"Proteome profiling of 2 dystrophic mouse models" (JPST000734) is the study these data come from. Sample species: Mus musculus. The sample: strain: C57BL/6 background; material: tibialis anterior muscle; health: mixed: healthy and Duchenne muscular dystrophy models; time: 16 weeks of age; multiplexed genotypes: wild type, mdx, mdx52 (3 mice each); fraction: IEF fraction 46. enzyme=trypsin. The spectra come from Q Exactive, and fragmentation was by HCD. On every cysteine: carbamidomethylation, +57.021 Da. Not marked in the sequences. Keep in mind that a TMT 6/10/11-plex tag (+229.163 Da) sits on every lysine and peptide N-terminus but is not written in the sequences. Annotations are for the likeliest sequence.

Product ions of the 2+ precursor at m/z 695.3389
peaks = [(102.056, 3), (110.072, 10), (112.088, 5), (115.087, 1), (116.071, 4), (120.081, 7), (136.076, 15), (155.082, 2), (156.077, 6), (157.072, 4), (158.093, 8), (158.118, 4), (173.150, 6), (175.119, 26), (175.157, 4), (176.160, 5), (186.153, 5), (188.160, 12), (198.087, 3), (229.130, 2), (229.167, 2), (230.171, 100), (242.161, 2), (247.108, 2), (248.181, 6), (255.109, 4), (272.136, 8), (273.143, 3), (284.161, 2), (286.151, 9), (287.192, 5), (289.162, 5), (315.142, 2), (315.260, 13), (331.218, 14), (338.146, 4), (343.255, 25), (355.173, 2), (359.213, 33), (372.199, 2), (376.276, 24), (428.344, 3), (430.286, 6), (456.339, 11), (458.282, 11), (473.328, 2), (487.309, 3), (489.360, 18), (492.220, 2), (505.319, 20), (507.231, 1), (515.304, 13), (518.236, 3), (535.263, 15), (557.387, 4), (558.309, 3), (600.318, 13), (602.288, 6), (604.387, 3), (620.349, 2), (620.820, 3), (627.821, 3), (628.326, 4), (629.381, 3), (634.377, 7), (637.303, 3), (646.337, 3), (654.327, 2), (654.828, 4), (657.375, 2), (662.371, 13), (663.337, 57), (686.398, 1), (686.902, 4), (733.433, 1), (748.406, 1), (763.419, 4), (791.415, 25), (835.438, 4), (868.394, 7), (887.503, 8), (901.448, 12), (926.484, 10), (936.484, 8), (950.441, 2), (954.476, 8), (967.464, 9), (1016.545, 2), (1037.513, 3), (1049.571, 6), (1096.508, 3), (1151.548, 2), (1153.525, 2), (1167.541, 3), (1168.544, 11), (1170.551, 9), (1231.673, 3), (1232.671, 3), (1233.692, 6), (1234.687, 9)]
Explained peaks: 230.171 (intact tag) | 663.337 (parent-CH4SO++) | 359.213 (b1+) | 175.119 (y1+) | 791.415 (b5+) | 535.263 (y4-CH4SO+) | 136.076 (immonium Y) | 331.218 (a1+) | 662.371 (b4+) | 515.304 (b3+) | 458.282 (b2+) | 926.484 (a6+) | 967.464 (y8-CH4SO+) | 158.093 (y1-NH3+) | 272.136 (y2-NH3+) | 954.476 (b6+) | 868.394 (y7-CH4SO+) | 634.377 (a4+) | 120.081 (immonium F) | 430.286 (a2+) | 112.088 (immonium R-NH3) | 289.162 (y2+) | 763.419 (a5+) | 102.056 (immonium E) | 487.309 (a3+) | 1037.513 (b7-CH4SO+) | 372.199 (y3-CH4SO+) | 507.231 (y8-H2O++)
Top hit: EVGFEYM[Oxidation]NR
Conf.: confident, 99%
Molecular formula: C58[13C]4H93N14[15N]O19S
Calculated monoisotopic mass: 1388.6597 Da
Explained intensity: 52%
From protein: Peroxisome biogenesis factor 2 (Pex2, P55098)
Protein positions: 185-193
Taxon: Mus musculus
Measured neutral mass: 1388.663 Da
Probably co-isolated: GPSSVEDIK (2+), giving 376.276 (y1+) | 489.360 (y2+) | 558.309 (b4+) | 604.387 (y3+) | 657.375 (b5+) | 733.433 (y4+) | 901.448 (b7+)